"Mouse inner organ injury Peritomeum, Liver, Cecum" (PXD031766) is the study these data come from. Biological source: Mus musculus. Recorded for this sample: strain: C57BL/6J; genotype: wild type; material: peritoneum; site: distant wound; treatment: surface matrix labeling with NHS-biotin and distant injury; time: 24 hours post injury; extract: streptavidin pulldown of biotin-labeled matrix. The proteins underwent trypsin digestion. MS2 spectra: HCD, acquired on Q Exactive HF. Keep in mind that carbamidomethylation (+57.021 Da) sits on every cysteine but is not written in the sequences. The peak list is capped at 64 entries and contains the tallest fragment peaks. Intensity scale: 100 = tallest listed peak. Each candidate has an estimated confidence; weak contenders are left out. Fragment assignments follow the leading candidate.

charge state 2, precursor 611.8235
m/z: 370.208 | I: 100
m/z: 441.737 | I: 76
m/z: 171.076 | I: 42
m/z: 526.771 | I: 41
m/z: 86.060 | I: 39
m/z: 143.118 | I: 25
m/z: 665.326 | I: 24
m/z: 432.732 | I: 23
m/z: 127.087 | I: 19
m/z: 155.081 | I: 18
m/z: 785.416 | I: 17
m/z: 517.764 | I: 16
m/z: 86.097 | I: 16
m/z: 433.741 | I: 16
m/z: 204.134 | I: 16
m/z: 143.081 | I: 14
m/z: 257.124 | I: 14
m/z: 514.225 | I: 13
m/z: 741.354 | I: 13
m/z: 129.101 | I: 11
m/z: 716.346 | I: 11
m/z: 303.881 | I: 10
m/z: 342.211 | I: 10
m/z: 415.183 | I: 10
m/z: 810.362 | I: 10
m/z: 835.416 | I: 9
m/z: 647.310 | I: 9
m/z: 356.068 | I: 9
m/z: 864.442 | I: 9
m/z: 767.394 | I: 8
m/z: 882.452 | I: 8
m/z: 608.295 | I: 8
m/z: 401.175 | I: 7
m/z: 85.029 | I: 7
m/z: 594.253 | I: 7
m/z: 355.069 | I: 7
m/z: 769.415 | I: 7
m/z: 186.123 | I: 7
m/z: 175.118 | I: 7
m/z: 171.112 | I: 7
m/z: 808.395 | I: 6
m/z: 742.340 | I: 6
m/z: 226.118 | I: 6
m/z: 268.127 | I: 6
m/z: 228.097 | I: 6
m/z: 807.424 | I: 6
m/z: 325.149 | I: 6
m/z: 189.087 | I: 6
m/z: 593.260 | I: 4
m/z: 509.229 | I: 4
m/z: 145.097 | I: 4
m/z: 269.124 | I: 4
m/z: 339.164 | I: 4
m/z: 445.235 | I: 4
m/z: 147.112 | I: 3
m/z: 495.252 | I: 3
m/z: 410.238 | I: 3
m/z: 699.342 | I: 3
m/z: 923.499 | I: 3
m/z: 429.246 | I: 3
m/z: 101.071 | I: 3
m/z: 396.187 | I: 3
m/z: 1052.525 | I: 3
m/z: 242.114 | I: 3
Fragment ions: y1 +K (147.112); y2 +G (204.134); y5 +GP[Oxidation]A (445.235); y9 (785.416); y10 +P (882.452); y10++ (441.737); y12 +P[Oxidation]G (1052.525); y12++ (526.771); b2 +GL (171.112); b7 (608.295); b10 +AVG (835.416); y1-H2O (129.101); y2-H2O (186.123); y4-H2O (370.208); a2 (143.118); internal P[Oxidation]GA (242.114); internal P[Oxidation]GP (268.127); internal GPP[Oxidation]G (325.149); internal PP[Oxidation]GA (339.164); internal PP[Oxidation]GAVG (495.252); internal P[Oxidation]GPP[Oxidation]GA (509.229); imm(L/I) (86.097)
Best candidate: GLP[Oxidation]GPP[Oxidation]GAVGP[Oxidation]AGK (0.50); alternatively GLP[Oxidation]GP[Oxidation]P[Oxidation]GAVGPAGK (0.10)
Positional isomers that this scan does not fully resolve.
Precursor neutral mass: 1221.632 Da